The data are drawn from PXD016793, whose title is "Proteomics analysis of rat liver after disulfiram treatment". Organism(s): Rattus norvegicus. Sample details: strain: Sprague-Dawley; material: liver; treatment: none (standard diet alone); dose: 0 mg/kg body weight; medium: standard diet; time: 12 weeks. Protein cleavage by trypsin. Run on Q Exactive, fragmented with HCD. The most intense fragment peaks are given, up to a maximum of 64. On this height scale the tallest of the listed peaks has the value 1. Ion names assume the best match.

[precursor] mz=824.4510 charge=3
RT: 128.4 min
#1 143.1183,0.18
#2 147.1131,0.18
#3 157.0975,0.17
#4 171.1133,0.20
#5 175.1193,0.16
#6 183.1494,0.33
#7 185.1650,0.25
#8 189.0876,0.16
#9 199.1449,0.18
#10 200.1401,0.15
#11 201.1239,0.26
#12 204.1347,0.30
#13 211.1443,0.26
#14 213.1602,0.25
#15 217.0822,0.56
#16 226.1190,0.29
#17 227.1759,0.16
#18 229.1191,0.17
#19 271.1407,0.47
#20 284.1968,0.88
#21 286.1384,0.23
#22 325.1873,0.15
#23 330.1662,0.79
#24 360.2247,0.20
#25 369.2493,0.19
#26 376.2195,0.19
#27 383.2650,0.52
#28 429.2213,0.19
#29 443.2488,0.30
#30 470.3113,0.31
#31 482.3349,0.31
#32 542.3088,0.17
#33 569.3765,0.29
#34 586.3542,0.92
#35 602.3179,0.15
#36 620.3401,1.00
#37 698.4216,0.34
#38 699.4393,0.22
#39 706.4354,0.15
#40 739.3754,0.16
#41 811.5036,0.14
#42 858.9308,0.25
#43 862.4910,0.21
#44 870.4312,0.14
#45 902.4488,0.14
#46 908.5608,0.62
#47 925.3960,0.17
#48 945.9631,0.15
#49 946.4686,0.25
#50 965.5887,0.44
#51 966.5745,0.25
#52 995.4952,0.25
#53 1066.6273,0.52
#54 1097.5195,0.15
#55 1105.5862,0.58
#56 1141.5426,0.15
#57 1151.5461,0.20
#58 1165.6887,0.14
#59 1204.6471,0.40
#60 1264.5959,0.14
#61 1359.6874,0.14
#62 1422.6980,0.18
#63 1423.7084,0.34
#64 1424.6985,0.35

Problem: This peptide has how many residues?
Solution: 24 residues in total.

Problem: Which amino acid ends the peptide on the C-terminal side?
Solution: Lysine [K].

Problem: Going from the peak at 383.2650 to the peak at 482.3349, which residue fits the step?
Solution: The observed gap, 99.0699, agrees with the residue mass of valine (V), 99.0684.

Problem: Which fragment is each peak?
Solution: a2 = 143.1183 | y1 = 147.1131 | b2 = 171.1133 | y2 = 204.1347 | b3 = 284.1968 | int PGGL = 325.1873 | y4 = 360.2247 | b4 = 383.2650 | b5 = 482.3349 | y6 = 620.3401 | y16 2+ = 858.9308 | y17 2+ = 902.4488 | y18 2+ = 945.9631 | y18 2+ 13C = 946.4686 | y19 2+ = 995.4952

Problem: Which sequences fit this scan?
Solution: GLIVVVSSPGGLQHM[Oxidation]FNVPYGVGK
How sure: probable

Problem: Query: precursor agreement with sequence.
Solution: The m/z should be 824.4420 in theory, so the error is +10.9 ppm.

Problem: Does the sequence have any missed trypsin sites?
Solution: Missed cleavages: none.

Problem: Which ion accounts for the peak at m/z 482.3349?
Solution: m/z 482.3349 is b5: the first 5 residues (GLIVV), charge 1+.

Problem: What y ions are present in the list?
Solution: y1, y2, y4, y6, y16, y17, y18 and y19.